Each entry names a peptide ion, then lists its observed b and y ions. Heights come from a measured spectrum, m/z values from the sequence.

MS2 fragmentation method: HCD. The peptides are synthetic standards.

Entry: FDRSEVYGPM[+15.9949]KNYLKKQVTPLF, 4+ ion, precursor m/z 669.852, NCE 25
166.086 76 y(1)
376.223 28 y(3)
477.719 3 b(8)²⁺
635.278 10 b(5)
648.354 3 y(16)³⁺
720.832 7 b(12)²⁺
734.045 7 b(18)³⁺
734.347 21 b(6)
767.728 62 b(19)³⁺
800.079 3 b(20)³⁺
802.364 7 b(13)²⁺
837.774 100 b(21)³⁺
861.984 3 y(14)²⁺
890.495 7 y(15)²⁺
897.410 7 b(7)
922.954 3 b(15)²⁺
954.432 3 b(8)

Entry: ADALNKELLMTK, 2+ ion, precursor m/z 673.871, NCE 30
147.113 33 y(1)
187.071 21 b(2)
248.160 67 y(2)
258.108 65 b(3)
371.193 10 b(4)
379.201 41 y(3)
431.757 3 y(7)²⁺
485.235 2 b(5)
488.778 17 y(8)²⁺
492.285 17 y(4)
545.320 24 y(9)²⁺
580.839 100 y(10)²⁺
600.818 2 b(11)²⁺
605.369 16 y(5)
613.330 3 b(6)
638.352 19 y(11)²⁺
734.412 32 y(6)
742.373 12 b(7)
855.457 25 b(8)
862.507 34 y(7)
968.541 29 b(9)
976.550 63 y(8)
1089.634 14 y(9)
1099.582 16 b(10)
1160.671 7 y(10)
1200.629 3 b(11)

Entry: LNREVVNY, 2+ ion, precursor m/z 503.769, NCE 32
182.081 52 y(1)
228.134 2 b(2)
257.143 3 b(4)²⁺
296.124 29 y(2)
306.677 5 b(5)²⁺
384.235 6 b(3)
395.193 2 y(3)
413.233 3 b(7)²⁺
513.278 25 b(4)
612.346 87 b(5)
711.415 100 b(6)
779.405 5 y(6)
825.458 63 b(7)
893.448 9 y(7)

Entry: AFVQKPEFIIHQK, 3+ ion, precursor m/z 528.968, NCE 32
147.113 9 y(1)
206.619 1 y(3)²⁺
219.113 56 b(2)
263.161 1 y(4)²⁺
275.171 14 y(2)
318.181 5 b(3)
319.703 2 y(5)²⁺
393.237 2 y(6)²⁺
412.230 35 y(3)
506.285 19 y(8)²⁺
525.314 27 y(4)
570.332 44 y(9)²⁺
634.362 11 y(10)²⁺
638.398 11 y(5)
683.896 50 y(11)²⁺
757.430 12 y(12)²⁺
785.467 10 y(6)
800.430 3 b(7)
914.509 5 y(7)
947.499 5 b(8)
1011.562 100 y(8)
1060.583 1 b(9)
1139.657 16 y(9)

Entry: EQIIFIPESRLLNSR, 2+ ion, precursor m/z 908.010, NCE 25
175.119 12 y(1)
258.108 15 b(2)
262.151 6 y(2)
371.193 26 b(3)
423.251 6 y(7)²⁺
484.277 15 b(4)
536.299 16 y(9)²⁺
592.841 6 y(10)²⁺
602.362 7 y(5)
631.345 26 b(5)
666.375 9 y(11)²⁺
722.917 9 y(12)²⁺
744.429 28 b(6)
779.459 6 y(13)²⁺
843.489 100 y(14)²⁺
845.495 40 y(7)
970.524 7 b(8)
1071.591 22 y(9)
1640.901 7 b(14)

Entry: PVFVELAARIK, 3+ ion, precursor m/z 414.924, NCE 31
197.128 44 b(2)
208.653 5 y(3)²⁺
244.171 15 y(4)²⁺
279.690 18 y(5)²⁺
336.232 13 y(6)²⁺
344.197 30 b(3)
400.753 15 y(7)²⁺
416.298 37 y(3)
443.265 22 b(4)
450.287 23 y(8)²⁺
487.335 86 y(4)
523.821 35 y(9)²⁺
558.372 100 y(5)
572.308 40 b(5)
671.456 50 y(6)
685.392 14 b(6)
756.429 3 b(7)
800.499 88 y(7)
899.567 25 y(8)
1046.636 2 y(9)

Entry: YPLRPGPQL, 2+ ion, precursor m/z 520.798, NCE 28
132.102 10 y(1)
260.160 1 y(2)
261.123 14 b(2)
357.213 5 y(3)
391.221 6 b(7)²⁺
439.266 100 y(8)²⁺
455.251 43 b(8)²⁺
511.287 34 y(5)
530.309 31 b(4)
667.389 19 y(6)
684.383 8 b(6)
780.473 50 y(7)
877.525 48 y(8)
909.494 9 b(8)

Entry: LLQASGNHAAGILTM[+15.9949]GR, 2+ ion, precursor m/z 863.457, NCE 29
175.119 14 y(1)
227.175 29 b(2)
232.140 29 y(2)
355.234 86 b(3)
379.176 14 y(3)
426.271 29 b(4)
480.223 57 y(4)
593.308 71 y(5)
650.825 57 y(13)²⁺
686.344 71 y(14)²⁺
706.392 14 y(6)
750.373 100 y(15)²⁺
763.413 71 y(7)
806.915 43 y(16)²⁺
821.426 71 b(8)
834.450 100 y(8)
892.464 71 b(9)
905.487 86 y(9)
963.501 43 b(10)
1020.522 29 b(11)
1042.546 57 y(10)
1133.606 57 b(12)
1156.589 14 y(11)
1213.611 57 y(12)
1246.690 29 b(13)
1300.643 57 y(13)
1371.680 43 y(14)

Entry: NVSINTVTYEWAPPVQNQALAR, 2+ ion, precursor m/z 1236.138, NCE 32
175.119 2 y(1)
214.119 7 b(2)
246.156 2 y(2)
301.151 2 b(3)
359.240 1 y(3)
414.235 1 b(4)
430.277 2 y(4)
528.278 2 b(5)
558.336 1 y(5)
629.325 3 b(6)
672.379 3 y(6)
728.394 3 b(7)
800.437 4 y(7)
996.559 5 y(9)
1093.611 100 y(10)
1164.648 23 y(11)
1350.728 15 y(12)
1378.664 2 b(12)
1479.770 10 y(13)
1642.834 6 y(14)
1743.881 10 y(15)
1842.950 2 y(16)

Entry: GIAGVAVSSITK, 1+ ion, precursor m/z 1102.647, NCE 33
147.113 3 y(1)
171.113 5 b(2)
242.150 7 b(3)
248.160 27 y(2)
299.171 40 b(4)
361.245 9 y(3)
398.240 49 b(5)
448.277 39 y(4)
469.277 75 b(6)
535.309 100 y(5)
568.345 45 b(7)
634.377 56 y(6)
655.377 15 b(8)
705.414 59 y(7)
742.409 15 b(9)
804.483 7 y(8)
855.493 6 b(10)
861.504 27 y(9)
932.541 29 y(10)
956.541 7 b(11)